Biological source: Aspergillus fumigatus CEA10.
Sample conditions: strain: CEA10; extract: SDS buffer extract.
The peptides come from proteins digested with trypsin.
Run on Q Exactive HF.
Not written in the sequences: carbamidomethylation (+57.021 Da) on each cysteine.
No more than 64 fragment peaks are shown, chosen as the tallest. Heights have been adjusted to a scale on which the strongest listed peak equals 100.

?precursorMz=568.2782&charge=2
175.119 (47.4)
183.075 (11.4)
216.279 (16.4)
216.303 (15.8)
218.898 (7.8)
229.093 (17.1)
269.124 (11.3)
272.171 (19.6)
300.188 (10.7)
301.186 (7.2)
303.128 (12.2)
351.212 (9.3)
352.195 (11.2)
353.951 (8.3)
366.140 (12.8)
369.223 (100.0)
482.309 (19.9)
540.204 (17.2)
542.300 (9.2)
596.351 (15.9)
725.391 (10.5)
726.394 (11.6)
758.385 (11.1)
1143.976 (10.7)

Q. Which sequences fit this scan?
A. [-17.0265]-QAGGNENLPPR, probability 0.99

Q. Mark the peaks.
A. 175.119: y1; 183.075: b2; 229.093: internal-GGN; 272.171: y2; 351.212: y3-H2O; 352.195: y3-NH3; 369.223: y3; 482.309: y4; 540.204: b6; 596.351: y5; 725.391: y6

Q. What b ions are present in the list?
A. b2 and b6.

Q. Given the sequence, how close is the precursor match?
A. The calculated m/z comes out at 568.2782, for an error of +0.1 ppm.